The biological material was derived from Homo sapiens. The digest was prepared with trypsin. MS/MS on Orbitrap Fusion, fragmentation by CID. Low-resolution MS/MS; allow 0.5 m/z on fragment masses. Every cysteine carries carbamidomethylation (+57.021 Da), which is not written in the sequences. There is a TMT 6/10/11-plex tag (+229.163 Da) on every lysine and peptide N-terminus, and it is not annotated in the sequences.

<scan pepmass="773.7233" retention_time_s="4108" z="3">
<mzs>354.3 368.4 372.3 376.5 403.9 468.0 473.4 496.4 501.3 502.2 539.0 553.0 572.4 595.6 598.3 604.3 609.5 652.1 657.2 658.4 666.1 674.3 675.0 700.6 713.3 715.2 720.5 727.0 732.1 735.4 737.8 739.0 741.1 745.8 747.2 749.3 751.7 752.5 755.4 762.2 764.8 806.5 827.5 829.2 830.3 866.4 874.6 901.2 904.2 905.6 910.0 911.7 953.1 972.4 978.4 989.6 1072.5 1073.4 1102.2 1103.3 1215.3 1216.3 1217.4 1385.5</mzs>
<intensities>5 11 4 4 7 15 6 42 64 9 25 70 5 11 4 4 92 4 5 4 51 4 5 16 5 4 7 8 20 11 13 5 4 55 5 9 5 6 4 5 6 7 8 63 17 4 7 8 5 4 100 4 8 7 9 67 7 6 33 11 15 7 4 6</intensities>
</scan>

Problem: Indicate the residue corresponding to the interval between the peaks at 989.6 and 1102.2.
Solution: The gap amounts to 112.6; the matching residue is leucine or isoleucine (L/I) at residue mass 113.1.

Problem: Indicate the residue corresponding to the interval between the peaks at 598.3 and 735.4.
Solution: gap=137.1; residue=histidine (H); residue mass=137.1

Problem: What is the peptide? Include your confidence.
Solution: AAEPHAQGLLLCPCAPNDR
Assignment confidence: very high

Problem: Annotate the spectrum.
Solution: 354.3 (b2-H2O) | 368.4 (b5 2+) | 372.3 (b2) | 468.0 (b7 2+) | 496.4 (b8 2+) | 501.3 (y4 or b3) | 553.0 (b9 2+) | 572.4 (y5) | 598.3 (b4) | 609.5 (b10 2+) | 666.1 (b11 2+) | 715.2 (y6-NH3) | 732.1 (y6) | 735.4 (b5) | 745.8 (b12 2+) | 806.5 (b6) | 829.2 (y7) | 830.3 (y7 iso1) | 874.6 (b14 2+) | 901.2 (b15-H2O 2+ or y16-H2O 2+) | 910.0 (y16 2+ or b15 2+) | 989.6 (y8) | 1102.2 (y9) | 1103.3 (y9 iso1) | 1215.3 (y10) | 1216.3 (y10 iso1) | 1385.5 (y12)

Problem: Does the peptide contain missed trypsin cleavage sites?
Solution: It has none.

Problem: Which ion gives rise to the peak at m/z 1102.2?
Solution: m/z 1102.2 is labelled y9, which refers to the last 9 residues (LCPCAPNDR), charge 1+.

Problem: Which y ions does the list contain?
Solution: y5, y6, y7, y8, y9, y10 and y12.